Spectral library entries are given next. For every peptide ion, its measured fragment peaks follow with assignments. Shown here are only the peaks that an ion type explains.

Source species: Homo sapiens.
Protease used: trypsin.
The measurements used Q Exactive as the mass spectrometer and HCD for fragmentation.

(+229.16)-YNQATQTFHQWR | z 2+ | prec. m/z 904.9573
110.072 = 398 [immonium H]
175.119 = 185 [y1]
230.171 = 999 [cleaved tag]
365.238 = 107 [a1]
393.234 = 159 [b1]
489.254 = 88 [y3]
507.277 = 109 [b2]
607.337 = 103 [a3]
635.344 = 152 [b3]
706.367 = 102 [b4]
807.410 = 82 [b5]
874.423 = 43 [y6]
896.440 = 117 [p-NH3²⁺]
935.474 = 101 [b6]
1036.513 = 103 [b7]
1103.523 = 86 [y8]
1165.566 = 80 [b8-H2O]
1174.565 = 114 [y9]
1183.568 = 109 [b8]
1416.685 = 139 [y11]
Match confidence: high